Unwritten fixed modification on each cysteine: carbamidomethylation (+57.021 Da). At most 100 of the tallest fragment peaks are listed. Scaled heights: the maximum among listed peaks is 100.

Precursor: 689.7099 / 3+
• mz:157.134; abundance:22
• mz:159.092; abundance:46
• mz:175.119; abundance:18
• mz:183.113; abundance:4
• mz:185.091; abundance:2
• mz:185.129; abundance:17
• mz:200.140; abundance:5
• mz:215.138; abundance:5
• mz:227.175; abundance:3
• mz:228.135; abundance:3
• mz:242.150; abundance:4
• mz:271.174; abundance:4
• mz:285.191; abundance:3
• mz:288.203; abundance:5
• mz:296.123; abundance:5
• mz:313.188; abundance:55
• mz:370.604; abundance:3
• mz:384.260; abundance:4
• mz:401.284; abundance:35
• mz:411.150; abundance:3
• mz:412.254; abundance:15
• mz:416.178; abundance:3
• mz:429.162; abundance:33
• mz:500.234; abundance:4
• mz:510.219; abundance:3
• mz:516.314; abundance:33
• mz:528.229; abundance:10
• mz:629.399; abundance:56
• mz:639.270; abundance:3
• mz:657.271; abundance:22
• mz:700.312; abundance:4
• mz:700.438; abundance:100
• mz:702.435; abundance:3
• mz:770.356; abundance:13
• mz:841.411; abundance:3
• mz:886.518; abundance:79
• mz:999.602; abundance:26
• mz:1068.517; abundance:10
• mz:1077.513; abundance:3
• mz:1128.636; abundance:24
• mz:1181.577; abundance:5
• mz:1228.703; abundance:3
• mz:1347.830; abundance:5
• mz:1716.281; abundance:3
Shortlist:
1) ALQVPSEDVELWAIDIIR, 0.99
Modifications: none
Elemental formula: C94H151N23O29
Precursor error: +1.5 ppm
Matched intensity: 89%
Measured neutral mass: 2066.108 Da
Residues whose order the peaks leave open: A1-L2, P5-V9
Assigned peaks: a2 (157.13), Imm-W (159.09), y1 (175.12), int(PS) (185.09), b2 (185.13), int(QV-CO) (200.14), int(II) (227.18), int(QV) (228.14), int(LQ) (242.15), y2-NH3 (271.17), a3 (285.19), y2 (288.20), b3 (313.19), y3-NH3 (384.26), y3 (401.28), b4 (412.25), int(PSED) (429.16), y4 (516.31), int(PSEDV) (528.23), y5 (629.40), int(PSEDVE) (657.27), y6 (700.44), y7 (886.52), y8 (999.60), b10 (1068.52), y9 (1128.64)

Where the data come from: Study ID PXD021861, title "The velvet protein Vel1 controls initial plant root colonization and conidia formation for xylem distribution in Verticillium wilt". The biological source of the sample is Verticillium dahliae JR2. Experimental condition: strain: JR2; material: mycelium; medium: potato dextrose medium; time: 72 h growth; extract: GFP-Trap affinity pull-down. Peptides were generated by digestion with trypsin. The instrument was Q Exactive HF. The software merged each recognised isotope cluster into one peak at charge 1.